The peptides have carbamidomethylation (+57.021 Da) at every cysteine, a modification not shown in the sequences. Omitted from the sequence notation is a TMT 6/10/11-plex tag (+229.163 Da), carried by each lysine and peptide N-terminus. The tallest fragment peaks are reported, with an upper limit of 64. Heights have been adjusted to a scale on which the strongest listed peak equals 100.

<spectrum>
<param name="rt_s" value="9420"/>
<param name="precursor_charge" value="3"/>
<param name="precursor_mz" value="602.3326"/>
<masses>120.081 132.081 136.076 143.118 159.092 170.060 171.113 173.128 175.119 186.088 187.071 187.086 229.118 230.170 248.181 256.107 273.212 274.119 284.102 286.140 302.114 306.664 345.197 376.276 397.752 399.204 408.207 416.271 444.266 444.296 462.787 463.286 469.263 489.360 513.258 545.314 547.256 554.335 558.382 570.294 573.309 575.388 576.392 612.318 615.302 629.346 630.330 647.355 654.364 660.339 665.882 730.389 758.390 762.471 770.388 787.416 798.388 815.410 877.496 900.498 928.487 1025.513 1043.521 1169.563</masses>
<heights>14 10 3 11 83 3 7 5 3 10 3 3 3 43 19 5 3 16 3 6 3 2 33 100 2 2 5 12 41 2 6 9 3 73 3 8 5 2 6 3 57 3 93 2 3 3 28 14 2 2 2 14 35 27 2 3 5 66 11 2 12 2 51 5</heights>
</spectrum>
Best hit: DVEGQGLDWSLK (0.99)
Modifications: only the fixed ones
Theoretical neutral mass: 1803.9773 Da
Precursor error: -0.7 ppm
Matched intensity: 86%
Bond coverage: 11 of 11
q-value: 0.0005
Precursor neutral mass: 1803.976 Da
Cleavage: one end was not made by the enzyme
Annotated peaks: 143.12 (int(GL-CO)) | 159.09 (Imm-W) | 171.11 (int(GL)) | 186.09 (int(GQ)) | 187.07 (int(EG)) | 229.12 (int(VE)) | 230.17 (whole tag) | 256.11 (int(WS-H2O)) | 274.12 (int(WS)) | 286.14 (int(VEG)) | 302.11 (int(DW)) | 345.20 (b1) | 376.28 (y1) | 416.27 (a2) | 444.27 (b2) | 489.36 (y2) | 545.31 (a3) | 558.38 (y3-H2O) | 573.31 (b3) | 576.39 (y3) | 612.32 (b4-H2O) | 630.33 (b4) | 730.39 (a5) | 758.39 (b5) | 762.47 (y4) | 787.42 (a6) | 798.39 (b6-NH3) | 815.41 (b6) | 877.50 (y5) | 900.50 (a7) | 928.49 (b7) | 1025.51 (b8-H2O) | 1043.52 (b8)

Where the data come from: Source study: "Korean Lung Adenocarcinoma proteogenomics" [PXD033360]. The origin of the sample is Homo sapiens. Conditions of this sample: material: lung tissue; clinical group: never-smoker lung adenocarcinoma without EGFR or ALK alteration; extract: tryptic peptides, high-pH reversed-phase fraction, global proteome; fraction: 11. Proteolytic enzyme: trypsin. MS/MS on Q Exactive, fragmentation by HCD.